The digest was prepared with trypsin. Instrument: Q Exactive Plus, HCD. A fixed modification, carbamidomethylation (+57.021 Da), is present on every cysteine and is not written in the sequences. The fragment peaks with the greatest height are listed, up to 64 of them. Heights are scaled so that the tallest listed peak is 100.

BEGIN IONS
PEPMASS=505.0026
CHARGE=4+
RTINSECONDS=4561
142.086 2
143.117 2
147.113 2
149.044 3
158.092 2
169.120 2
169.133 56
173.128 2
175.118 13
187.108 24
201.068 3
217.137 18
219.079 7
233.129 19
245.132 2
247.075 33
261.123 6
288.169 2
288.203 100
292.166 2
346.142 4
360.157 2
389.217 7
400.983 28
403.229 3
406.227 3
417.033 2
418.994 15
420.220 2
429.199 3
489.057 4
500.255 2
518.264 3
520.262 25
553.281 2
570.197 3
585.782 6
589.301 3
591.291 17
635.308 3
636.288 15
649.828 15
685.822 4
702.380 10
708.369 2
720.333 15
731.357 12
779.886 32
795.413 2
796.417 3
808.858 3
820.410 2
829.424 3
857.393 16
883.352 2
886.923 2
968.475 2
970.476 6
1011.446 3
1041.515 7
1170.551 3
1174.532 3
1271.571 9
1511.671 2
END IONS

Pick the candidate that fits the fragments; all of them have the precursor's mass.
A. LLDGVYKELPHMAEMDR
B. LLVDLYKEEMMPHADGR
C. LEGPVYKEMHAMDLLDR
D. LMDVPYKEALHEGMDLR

D
Matched fragment ions of the b and y series: 2 for A, 2 for B, 4 for C and 21 for D.

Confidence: almost certain, 99%
Assigned peaks: y2 288.203, int(MD) 247.075, y13 2+ 779.886, y13 3+ 520.262, int(PY-CO) 233.129, a2 217.137, y5 591.291, y7 857.393, y6 720.333, y11 2+ 649.828, y1 175.118, y12 2+ 731.357, int(PYKEAL) 702.380, y9 1041.515, int(MD-CO) 219.079, int(PYK) 389.217, y10 2+ 585.782, int(PY) 261.123, y8 970.476, int(MDV) 346.142, y7 2+ 429.199, y10 1170.551, y14 2+ 829.424, int(PYKEA) 589.301, y3 403.229, y16 3+ 635.308, int(YK) 292.166, b3 360.157, y14 3+ 553.281, y15 2+ 886.923, y1-NH3 158.092, y14-H2O 2+ 820.410, b2 245.132